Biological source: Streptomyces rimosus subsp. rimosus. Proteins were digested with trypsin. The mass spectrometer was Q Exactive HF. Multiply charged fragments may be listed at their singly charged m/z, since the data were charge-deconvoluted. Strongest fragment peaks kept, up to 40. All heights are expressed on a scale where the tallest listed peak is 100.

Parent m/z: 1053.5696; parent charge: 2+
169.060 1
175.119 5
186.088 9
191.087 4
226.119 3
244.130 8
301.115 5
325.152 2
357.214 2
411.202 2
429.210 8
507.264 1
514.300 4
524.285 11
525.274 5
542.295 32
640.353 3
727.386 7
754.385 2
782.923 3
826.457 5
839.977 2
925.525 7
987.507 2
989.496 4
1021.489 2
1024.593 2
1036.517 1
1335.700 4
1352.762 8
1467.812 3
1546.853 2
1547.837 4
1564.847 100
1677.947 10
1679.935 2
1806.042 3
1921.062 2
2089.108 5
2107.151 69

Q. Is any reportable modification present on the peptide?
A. No reportable modification.

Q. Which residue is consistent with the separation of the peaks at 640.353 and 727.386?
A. The two peaks differ by 87.033; this matches serine (S), residue mass 87.032.

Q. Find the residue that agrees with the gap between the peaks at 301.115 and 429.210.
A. That is a gap of 128.095, so it matches lysine (K) (residue mass 128.095).

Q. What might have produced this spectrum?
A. {"NADKLPDGGTLVVVSHGGTIR": "99%"}

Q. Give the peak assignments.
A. 175.119 (y1); 640.353 (y6); 727.386 (y7); 826.457 (y8); 925.525 (y9); 1024.593 (y10); 1352.762 (y14); 1564.847 (y16); 782.923 (y16^2); 1677.947 (y17); 1806.042 (y18); 1921.062 (y19); 186.088 (b2); 301.115 (b3); 429.210 (b4); 542.295 (b5); 169.060 (b2-NH3); 411.202 (b4-H2O); 524.285 (b5-H2O); 525.274 (b5-NH3); 514.300 (a5); 244.130 (internal-DK); 357.214 (internal-DKL)

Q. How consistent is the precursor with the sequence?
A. From the calculated m/z, 1053.5687, an error of +0.8 ppm follows.